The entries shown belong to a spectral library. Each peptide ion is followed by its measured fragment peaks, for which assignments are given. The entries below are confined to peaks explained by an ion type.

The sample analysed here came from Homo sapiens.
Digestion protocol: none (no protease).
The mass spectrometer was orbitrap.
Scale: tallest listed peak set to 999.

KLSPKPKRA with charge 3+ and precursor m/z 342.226
84.082=999 <imm K-NH3>
86.097=86 <imm L/I>
236.156=213 <y4(2+)>
374.251=83 <y3>
448.789=153 <y8(2+)>
471.304=955 <y4>
696.445=583 <y6>
783.482=528 <y7>
878.560=229 <y8-H2O>
Reliability: confident

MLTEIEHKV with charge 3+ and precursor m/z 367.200
84.043=118 <imm E-H2O>
84.081=157 <imm K-NH3>
86.097=999 <imm L/I>
102.056=149 <imm E>
104.053=761 <imm M>
110.072=402 <imm H>
118.087=36 <y1>
187.145=187 <internal LT-CO>
197.129=161 <internal LT-H2O>
203.103=330 <internal TE-CO>
213.088=42 <internal TE-H2O>
215.139=115 <internal LT>
217.137=594 <a2>
229.155=36 <y2-NH3>
231.098=273 <internal TE>
245.132=75 <b2>
246.181=187 <y2>
249.099=100 <internal EH-H2O>
266.162=231 <internal HK>
267.110=104 <internal EH>
377.195=64 <internal EHK-H2O>
380.194=117 <internal IEH>
383.242=349 <y3>
395.205=68 <internal EHK>
428.232=131 <y7(2+)>
476.258=35 <y8-NH3(2+)>
494.275=100 <y4-H2O>
508.290=120 <internal IEHK>
509.237=39 <internal EIEH>
512.286=117 <y4>
625.370=304 <y5>
736.404=248 <y6-H2O>
754.407=204 <y6>
855.463=143 <y7>
Reliability: confident

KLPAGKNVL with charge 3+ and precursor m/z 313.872
70.066=238 <imm P>
72.082=220 <imm V>
84.082=403 <imm K-NH3>
86.097=999 <imm L/I>
87.056=102 <imm N>
101.108=44 <a1>
224.177=112 <b2-H2O>
225.160=60 <b2-NH3>
226.119=38 <internal PAG>
242.188=172 <b2>
300.167=30 <internal GKN>
311.245=26 <a3>
322.215=69 <b3-NH3>
339.241=84 <b3>
346.711=28 <b7-NH3(2+)>
354.215=164 <internal PAGK>
399.236=71 <internal GKNV>
467.299=32 <b5>
468.257=90 <internal PAGKN>
530.329=41 <y5>
567.326=191 <internal PAGKNV>
595.395=140 <b6>
Reliability: confident